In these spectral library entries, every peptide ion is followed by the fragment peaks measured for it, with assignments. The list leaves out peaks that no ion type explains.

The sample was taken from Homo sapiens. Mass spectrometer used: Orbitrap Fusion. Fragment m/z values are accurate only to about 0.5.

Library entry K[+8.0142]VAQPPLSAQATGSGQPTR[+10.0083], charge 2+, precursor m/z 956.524
mz 218.15 intens 109 b2-H2O
mz 418.31 intens 133 b4-NH3
mz 435.31 intens 114 b4
mz 712.29 intens 64 y7
mz 739.28 intens 737 y15 2+
mz 884.50 intens 76 y9
mz 947.64 intens 105 p-H2O 2+
mz 1012.52 intens 118 y10
mz 1083.51 intens 87 y11
mz 1170.55 intens 138 y12
mz 1171.48 intens 88 y12 iso1
mz 1283.60 intens 81 y13
mz 1380.67 intens 277 y14
mz 1381.66 intens 135 y14 iso1
mz 1477.68 intens 999 y15
mz 1478.68 intens 767 y15 iso1
Certainty: confident, 99%